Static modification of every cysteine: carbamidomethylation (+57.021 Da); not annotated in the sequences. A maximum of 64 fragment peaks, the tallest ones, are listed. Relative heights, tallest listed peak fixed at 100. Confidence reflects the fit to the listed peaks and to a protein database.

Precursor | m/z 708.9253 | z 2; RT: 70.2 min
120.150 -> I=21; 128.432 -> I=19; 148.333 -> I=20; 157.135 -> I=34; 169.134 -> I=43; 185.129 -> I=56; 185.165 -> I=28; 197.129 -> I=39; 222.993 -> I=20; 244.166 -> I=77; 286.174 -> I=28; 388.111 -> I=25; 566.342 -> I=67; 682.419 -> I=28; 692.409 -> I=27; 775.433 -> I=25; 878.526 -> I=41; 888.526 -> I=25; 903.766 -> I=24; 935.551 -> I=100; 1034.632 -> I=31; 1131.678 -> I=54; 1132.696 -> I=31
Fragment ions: 244.166 y2 +PK, 682.419 y6, 878.526 y8 +PV, 935.551 y9 +G, 1034.632 y10 +V, 1131.678 y11 +P, 566.342 y11 2+, 185.129 b2 +AI, 286.174 b3 +T, 157.135 a2, 169.134 int(PV-CO), 197.129 int(PV)
Peptide: AITPVGPVPDILPK, 0.99
PTMs: none
Formula: C67H113N15O18
Explained intensity: 69%
Bond coverage: 7 of 13
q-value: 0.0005
Source protein: DNA, SC012 (AO090012000247, Q2UDA9)
Observed mass: 1415.836 Da

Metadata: The study's record names Lathyrus oleraceus and Aspergillus oryzae RIB40. Sample conditions: material: aqueous extract of colonized pea; time: 7 days; medium: whole yellow pea (solid-state fermentation). Protease used: trypsin. MS/MS acquired on Orbitrap Exploris 480.